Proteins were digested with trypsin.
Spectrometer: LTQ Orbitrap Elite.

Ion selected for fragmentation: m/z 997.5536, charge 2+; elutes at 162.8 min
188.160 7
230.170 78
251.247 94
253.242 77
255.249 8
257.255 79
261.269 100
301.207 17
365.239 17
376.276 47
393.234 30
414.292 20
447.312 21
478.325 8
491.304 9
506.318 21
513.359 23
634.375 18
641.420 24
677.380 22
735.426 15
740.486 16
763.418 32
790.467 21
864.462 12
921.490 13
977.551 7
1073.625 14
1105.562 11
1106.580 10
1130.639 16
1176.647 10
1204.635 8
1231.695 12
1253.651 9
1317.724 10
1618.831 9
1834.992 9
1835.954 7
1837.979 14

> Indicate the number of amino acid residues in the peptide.
13 amino acid residues.

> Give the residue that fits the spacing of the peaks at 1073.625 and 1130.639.
gap=57.014; residue=glycine (G); residue mass=57.021

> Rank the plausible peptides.
[TMT6plex]-YLQETGPSVLWDK[TMT6plex], confident

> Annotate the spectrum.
{"tag ion": 230.170, "a1": 365.239, "y1": 376.276, "b1": 393.234, "a2": 478.325, "y2": 491.304, "b2": 506.318, "b3": 634.375, "y3": 677.380, "a4": 735.426, "b4": 763.418, "y4": 790.467, "b5": 864.462, "b6": 921.490, "y7": 1073.625, "b8": 1105.562, "y8": 1130.639, "a9": 1176.647, "b9": 1204.635, "y9": 1231.695, "b10": 1317.724, "b12": 1618.831}